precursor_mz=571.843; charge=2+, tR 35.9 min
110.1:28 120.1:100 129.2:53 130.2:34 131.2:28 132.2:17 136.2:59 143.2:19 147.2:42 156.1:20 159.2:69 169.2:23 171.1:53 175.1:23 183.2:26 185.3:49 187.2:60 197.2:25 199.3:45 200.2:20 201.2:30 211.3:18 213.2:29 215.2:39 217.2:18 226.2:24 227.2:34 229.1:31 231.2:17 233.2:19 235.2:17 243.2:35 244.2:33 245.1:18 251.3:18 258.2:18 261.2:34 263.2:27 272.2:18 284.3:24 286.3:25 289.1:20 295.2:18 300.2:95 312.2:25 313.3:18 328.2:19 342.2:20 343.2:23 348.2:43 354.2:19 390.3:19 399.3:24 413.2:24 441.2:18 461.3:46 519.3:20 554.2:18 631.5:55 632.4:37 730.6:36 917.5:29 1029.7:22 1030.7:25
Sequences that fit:
  IGELVGILSNK [very strong]
Mods: none
Monoisotopic mass: 1141.6707 Da
Bonds covered: 9 of 10
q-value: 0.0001
Species: Apis mellifera
Residues the ladder does not order: G6-I7
Identified fragments: 129.2: y1-18; 143.2: a2; 147.2: y1; 171.1: b2; 243.2: y2-18; 261.2: y2; 272.2: a3; 300.2: b3; 348.2: y3; 413.2: b4; 461.3: y4; 631.5: y6; 730.6: y7; 1029.7: y10

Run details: Taxonomy: Apis mellifera. Experimental condition: material: hemocytes; extract: cell-surface tryptic shaving peptides. Cleavage enzyme: trypsin. Acquisition details: instrument Orbitrap Exploris 240, fragmentation HCD. MS2 resolution: low (0.5 m/z tolerance).